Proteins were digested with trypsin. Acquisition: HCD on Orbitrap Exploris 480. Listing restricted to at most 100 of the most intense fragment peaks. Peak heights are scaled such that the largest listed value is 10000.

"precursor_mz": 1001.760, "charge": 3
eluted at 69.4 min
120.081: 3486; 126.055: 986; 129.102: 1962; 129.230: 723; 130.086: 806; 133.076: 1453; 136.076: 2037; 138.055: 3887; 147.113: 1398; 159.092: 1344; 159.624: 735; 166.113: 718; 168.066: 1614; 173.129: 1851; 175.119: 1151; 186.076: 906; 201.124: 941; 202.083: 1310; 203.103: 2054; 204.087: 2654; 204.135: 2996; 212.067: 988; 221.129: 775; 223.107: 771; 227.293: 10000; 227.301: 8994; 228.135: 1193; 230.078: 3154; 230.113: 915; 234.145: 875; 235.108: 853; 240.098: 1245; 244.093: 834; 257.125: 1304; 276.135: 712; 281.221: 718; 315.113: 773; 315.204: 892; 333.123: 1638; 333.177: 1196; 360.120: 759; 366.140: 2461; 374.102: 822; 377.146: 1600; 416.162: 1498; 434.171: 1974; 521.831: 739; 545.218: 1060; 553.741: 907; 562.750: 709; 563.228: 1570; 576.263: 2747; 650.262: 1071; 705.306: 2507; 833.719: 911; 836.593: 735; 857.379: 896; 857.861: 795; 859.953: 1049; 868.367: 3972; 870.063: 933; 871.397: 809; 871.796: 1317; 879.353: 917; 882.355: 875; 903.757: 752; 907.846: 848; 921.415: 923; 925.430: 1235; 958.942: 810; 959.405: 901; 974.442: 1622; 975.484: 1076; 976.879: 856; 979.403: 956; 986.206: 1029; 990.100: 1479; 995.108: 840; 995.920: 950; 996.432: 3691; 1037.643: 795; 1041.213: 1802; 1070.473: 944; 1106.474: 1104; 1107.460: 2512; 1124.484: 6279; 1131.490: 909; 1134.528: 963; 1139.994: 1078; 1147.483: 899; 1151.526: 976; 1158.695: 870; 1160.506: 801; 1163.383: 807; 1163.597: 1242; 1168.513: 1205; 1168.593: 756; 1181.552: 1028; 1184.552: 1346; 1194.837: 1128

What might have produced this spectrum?
NSMTFSGPVEDM(+15.99)FGYTVQQYENEEGK
Chance of being right: 99%

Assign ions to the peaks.
120.081 is imm. F, 129.102 is y1-H2O, 130.086 is y1-NH3, 136.076 is imm. Y, 147.113 is y1, 202.083 is b2, 204.135 is y2, 315.113 is b3-H2O, 333.123 is b3, 333.177 is y3, 416.162 is b4-H2O, 434.171 is b4, 553.741 is y9-H2O 2+, 562.750 is y9 2+, 563.228 is b5-H2O, 576.263 is y5, 650.262 is b6-H2O, 705.306 is y6, 868.367 is y7, 921.415 is b9, 979.403 is y8-NH3, 996.432 is y8, 1106.474 is y9-H2O, 1107.460 is y9-NH3, 1124.484 is y9, 1131.490 is y19-NH3 2+, 1139.994 is y19 2+, 1147.483 is b11-H2O, 1168.513 is y20 2+

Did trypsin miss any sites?
No site was missed.

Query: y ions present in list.
y1, y2, y3, y5, y6, y7, y8, y9, y19 and y20.

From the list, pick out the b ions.
b2, b3, b4 and b9.